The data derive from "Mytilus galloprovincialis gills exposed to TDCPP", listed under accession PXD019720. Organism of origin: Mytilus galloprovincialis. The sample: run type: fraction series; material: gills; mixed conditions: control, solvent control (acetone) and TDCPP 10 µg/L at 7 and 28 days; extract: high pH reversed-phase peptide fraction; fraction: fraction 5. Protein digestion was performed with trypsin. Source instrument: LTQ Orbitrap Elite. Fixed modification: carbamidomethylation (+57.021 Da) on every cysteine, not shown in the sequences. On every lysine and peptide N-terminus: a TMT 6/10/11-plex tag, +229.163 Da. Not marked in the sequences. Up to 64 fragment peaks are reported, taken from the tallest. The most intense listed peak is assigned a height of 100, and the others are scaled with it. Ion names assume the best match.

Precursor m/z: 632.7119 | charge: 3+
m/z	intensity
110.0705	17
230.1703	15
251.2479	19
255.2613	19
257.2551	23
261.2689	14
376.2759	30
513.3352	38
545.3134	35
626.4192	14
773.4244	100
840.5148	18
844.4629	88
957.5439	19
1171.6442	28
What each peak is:
| m/z | ion |
|---|---|
| 376.2759 | y1 +K |
| 513.3352 | y2 +H |
| 626.4192 | y3 +I |
| 840.5148 | y5 +DV |
| 545.3134 | b3 +TVD |
| 773.4244 | b5 +ID |
| 844.4629 | b6 +A |
| 957.5439 | b7 +I |
| 1171.6442 | b9 +VD |
| 110.0705 | imm(H) |
| 230.1703 | tag ion |
Match: TVDIDAIVDVIHK
ID confidence: 0.99
Chemical formula: C80[13C]8H148N18[15N]2O25 | Theoretical neutral mass: 1895.1134 Da | Precursor mass error: +0.3 ppm | Intensity explained: 84% | Bond coverage: 9 of 12 | Precursor neutral mass: 1895.114 Da | Residues the ladder does not order: T1-D3, I4-D5